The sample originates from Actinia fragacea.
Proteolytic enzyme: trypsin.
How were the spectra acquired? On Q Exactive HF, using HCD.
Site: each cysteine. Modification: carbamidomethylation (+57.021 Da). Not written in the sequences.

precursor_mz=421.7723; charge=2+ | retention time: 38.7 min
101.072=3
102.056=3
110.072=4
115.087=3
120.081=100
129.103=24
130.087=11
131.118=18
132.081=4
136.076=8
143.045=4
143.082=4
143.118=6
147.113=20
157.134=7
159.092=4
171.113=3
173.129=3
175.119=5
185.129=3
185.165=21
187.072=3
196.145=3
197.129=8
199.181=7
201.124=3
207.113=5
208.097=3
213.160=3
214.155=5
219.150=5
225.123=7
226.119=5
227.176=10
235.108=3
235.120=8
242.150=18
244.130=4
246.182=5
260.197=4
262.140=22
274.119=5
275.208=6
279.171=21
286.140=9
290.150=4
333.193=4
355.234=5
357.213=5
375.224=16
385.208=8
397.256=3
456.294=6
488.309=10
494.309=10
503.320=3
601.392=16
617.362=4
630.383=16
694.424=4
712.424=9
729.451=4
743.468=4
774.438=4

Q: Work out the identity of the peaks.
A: 147.113 = y1, 262.140 = y2, 375.224 = y3, 488.309 = y4, 601.392 = y5, 729.451 = y6, 242.150 = b2, 355.234 = b3, 129.103 = y1-H2O, 130.087 = y1-NH3, 244.130 = y2-H2O, 357.213 = y3-H2O, 712.424 = y6-NH3, 225.123 = b2-NH3, 214.155 = a2, 101.072 = imm. Q

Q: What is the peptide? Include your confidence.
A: LQILIDK - 0.95